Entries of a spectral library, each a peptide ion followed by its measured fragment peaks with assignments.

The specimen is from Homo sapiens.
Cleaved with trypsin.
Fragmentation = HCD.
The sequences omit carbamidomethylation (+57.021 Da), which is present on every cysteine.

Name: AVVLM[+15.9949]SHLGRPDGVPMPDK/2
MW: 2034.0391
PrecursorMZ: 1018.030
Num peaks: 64
143.118 24 a(2)
147.113 28 y(1)
171.113 85 b(2)
201.106 22
262.139 30 y(2)
270.180 135 b(3)
341.182 73 y(3)-H2O
359.192 545 y(3)
490.231 22 y(4)
561.242 20
587.287 418 y(5)
674.327 49
724.888 73 b(14)(2+)
736.382 21 b(7)-H2O
743.375 224 y(7)
753.385 26 y(14)(2+)
754.390 54 b(7)
773.407 54 b(15)(2+)
794.899 29
803.470 32
806.929 54
807.431 63
825.435 24
838.928 78 b(16)(2+)
839.443 75
867.475 25 b(8)
883.436 23 y(16)(2+)
912.981 52
913.481 80
918.496 282
919.499 999
932.978 28 y(17)(2+)
933.477 57 y(17)(2+) isotope
944.978 79 b(18)(2+)
951.456 22
953.984 23
955.458 76 y(9)
977.019 56
977.515 80
986.028 841 prec-CH4SO(2+)
1009.024 51 prec-H2O(2+)
1009.519 98 prec-NH3(2+)
1080.604 80 b(10)
1168.582 169 y(11)
1228.686 105 b(12)-CH4SO
1229.674 25
1281.658 56 y(12)
1292.689 136 b(12)
1356.746 44
1357.778 63
1384.773 137 b(14)-CH4SO
1418.726 54 y(13)
1420.759 83
1448.760 156 b(14)
1505.748 72 y(14)
1588.778 25
1589.790 28
1612.875 66
1652.810 25 y(15)
1665.844 21
1676.846 98 b(16)
1677.878 54
1678.850 25
1748.327 23
Chance of being right: 99%

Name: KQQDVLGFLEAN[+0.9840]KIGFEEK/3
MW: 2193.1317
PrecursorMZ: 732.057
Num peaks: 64
101.071 122 imm Q
102.055 195 imm E
103.054 56
110.072 273
120.081 999 b(2)-H2O(2+)
129.066 56
129.102 547 y(1)-H2O
130.086 126 y(1)-NH3
133.043 61
133.086 58
136.076 598
137.116 268
143.118 106
147.112 169 y(1)
157.133 130
159.092 68
169.133 71
171.076 58
173.127 178
175.119 150
177.101 57
185.055 58
185.128 149
185.165 58
197.128 55
199.107 158
201.123 150
211.145 55
215.103 116
215.138 114
226.119 114
227.102 70
228.135 60
229.118 61
233.095 159
240.133 136 b(2)-NH3
243.133 72
244.092 58
244.130 66
249.160 61
256.093 66
258.144 125 y(2)-H2O
261.089 129
261.125 69
272.170 128
276.155 59 y(2)
286.140 56
322.186 131
408.125 134
581.334 126
609.280 202 y(5)
722.364 177 y(6)
769.422 231 b(7)
799.441 171
850.466 201 y(7)
912.516 134
916.496 210 b(8)
965.488 142 y(8)
994.499 69
1036.539 172 y(9)
1059.601 203
1142.630 156
1165.568 63 y(10)
1206.608 71
Chance of being right: 99%